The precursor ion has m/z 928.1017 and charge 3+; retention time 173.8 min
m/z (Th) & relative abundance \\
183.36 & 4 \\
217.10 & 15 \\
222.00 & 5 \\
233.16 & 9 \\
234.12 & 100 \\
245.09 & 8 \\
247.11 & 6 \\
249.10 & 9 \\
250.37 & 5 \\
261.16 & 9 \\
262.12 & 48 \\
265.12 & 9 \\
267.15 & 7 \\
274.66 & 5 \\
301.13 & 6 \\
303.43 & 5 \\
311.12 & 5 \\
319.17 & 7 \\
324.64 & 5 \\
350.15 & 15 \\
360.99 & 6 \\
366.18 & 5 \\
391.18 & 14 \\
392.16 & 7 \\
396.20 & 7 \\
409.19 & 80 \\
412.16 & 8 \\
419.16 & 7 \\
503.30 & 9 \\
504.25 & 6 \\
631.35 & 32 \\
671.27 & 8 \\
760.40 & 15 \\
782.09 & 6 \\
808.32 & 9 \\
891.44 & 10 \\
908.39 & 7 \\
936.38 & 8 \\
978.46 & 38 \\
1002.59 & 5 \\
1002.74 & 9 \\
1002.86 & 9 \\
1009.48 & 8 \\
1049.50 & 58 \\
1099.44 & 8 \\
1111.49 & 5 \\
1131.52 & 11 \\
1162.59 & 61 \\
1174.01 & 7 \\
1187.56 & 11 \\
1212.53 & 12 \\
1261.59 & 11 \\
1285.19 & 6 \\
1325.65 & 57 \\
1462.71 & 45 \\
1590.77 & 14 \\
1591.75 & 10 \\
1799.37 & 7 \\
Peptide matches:
1. NFFLAGDYTYQHYLASMEGAALSGR - confident, 99%
Precursor error: -0.9 ppm; Bond coverage: 14 of 24; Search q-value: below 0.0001; Protein's organism: Chlorobaculum tepidum
Peak assignments: y3 at 319.17; y5 at 503.30; y7 at 631.35; y8 at 760.40; y9 at 891.44; y10 at 978.46; y11 at 1049.50; y12 at 1162.59; y13 at 1325.65; y14 at 1462.71; y15 at 1590.77; y18++ at 1009.48; y22++ at 1187.56; b2 at 262.12; b3 at 409.19; b2-NH3 at 245.09; b3-H2O at 391.18; b3-NH3 at 392.16; a2 at 234.12; int(FL-CO) at 233.16; int(YT-H2O) at 247.11; int(FL) at 261.16; int(YT) at 265.12; int(HY) at 301.13

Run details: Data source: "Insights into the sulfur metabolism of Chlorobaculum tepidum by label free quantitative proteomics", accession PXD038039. organism=Chlorobaculum tepidum TLS. The sample: material: whole cell lysate; time: 20 hours post incubation. The proteins had been digested by trypsin. Precursors were fragmented using HCD.